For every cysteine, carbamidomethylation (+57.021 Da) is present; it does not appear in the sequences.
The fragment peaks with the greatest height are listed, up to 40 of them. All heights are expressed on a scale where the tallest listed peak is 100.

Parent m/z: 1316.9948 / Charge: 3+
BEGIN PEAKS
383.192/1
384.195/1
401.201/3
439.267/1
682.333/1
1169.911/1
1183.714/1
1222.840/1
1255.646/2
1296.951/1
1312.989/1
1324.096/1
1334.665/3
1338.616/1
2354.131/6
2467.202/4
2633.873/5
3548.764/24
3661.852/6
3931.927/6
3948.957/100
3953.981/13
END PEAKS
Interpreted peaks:
383.192: b4-H2O
401.201: b4
2354.131: y22
2467.202: y23
3548.764: y33
3661.852: y34
3948.957: precursor
Best match: DATLPNLELDSISLLGGNDAHCTPVGITSAFAIYQFK
Estimated probability: 0.60
Could also be: none found
Measured neutral mass: 3947.963 Da

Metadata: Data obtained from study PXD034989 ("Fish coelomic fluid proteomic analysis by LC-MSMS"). The peptides result from digestion with trypsin. Spectrometer: timsTOF Pro.